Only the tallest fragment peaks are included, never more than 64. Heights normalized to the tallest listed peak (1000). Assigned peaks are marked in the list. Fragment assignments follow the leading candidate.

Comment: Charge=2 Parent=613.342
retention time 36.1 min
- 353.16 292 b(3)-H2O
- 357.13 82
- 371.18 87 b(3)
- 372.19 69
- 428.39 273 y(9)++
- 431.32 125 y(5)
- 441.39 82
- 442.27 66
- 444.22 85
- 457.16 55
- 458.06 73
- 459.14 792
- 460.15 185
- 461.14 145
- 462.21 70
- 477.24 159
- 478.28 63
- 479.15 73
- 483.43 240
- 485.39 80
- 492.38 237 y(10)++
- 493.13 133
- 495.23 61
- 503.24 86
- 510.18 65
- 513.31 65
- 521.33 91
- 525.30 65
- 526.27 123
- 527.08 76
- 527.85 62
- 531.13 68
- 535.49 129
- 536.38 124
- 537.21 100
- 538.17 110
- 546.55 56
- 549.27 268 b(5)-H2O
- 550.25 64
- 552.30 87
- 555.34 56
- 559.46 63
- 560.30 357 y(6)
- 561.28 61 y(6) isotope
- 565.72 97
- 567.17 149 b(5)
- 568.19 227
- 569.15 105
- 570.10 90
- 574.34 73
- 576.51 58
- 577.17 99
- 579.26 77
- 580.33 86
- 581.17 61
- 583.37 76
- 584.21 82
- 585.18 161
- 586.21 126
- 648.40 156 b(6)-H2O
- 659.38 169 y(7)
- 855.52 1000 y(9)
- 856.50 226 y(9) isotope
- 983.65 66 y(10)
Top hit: EIQPVVEAAAAK (confidence 0.99)
PTMs: none
Chemical formula: C54H92N14O18
Monoisotopic mass: 1224.6714 Da
Share of listed intensity explained: 39%
Backbone bonds with an ion: 5 of 11
From protein: 6-phosphogluconate dehydrogenase, decarboxylating (TCDM_00158, V5C2V4)

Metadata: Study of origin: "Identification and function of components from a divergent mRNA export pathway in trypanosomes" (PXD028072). Species: Trypanosoma cruzi Dm28c. The sample: strain: Dm28c; genotype: wild type. The proteins had been digested by trypsin. The data come from LTQ Orbitrap XL ETD. Fragment masses are of low resolution, good to about 0.5 m/z.